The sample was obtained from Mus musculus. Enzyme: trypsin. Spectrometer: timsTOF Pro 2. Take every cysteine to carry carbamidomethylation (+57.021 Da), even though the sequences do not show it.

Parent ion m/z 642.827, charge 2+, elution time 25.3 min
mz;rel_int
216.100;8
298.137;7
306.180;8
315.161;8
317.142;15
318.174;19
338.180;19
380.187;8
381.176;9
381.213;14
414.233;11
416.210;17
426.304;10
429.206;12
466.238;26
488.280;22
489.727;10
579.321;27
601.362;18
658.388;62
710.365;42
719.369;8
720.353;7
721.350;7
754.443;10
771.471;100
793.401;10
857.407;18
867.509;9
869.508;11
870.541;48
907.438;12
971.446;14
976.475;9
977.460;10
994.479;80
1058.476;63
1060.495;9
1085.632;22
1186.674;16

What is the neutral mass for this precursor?
1283.639 Da, which is the difference m/z − 1.00728 multiplied by 2.

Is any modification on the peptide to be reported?
Yes, the peptide carries oxidation on M5.

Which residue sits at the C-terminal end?
Arginine, symbol R.

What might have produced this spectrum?
LLSNM[Oxidation]MLQYR, probability 98%

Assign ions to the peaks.
994.48 (y8-CH4SO) | 1058.48 (y8) | 710.37 (y5) | 579.32 (y4) | 466.24 (y3) | 338.18 (y2) | 857.41 (y6) | 971.45 (y7) | 429.21 (y6²⁺) | 793.40 (y6-CH4SO)
Looks chimeric with: VTSQVLGLGINGK/2 at m/z 643.38, with 488.28 (y5) | 658.39 (y7) | 771.47 (y8) | 870.54 (y9) | 1085.63 (y11) | 1186.67 (y12)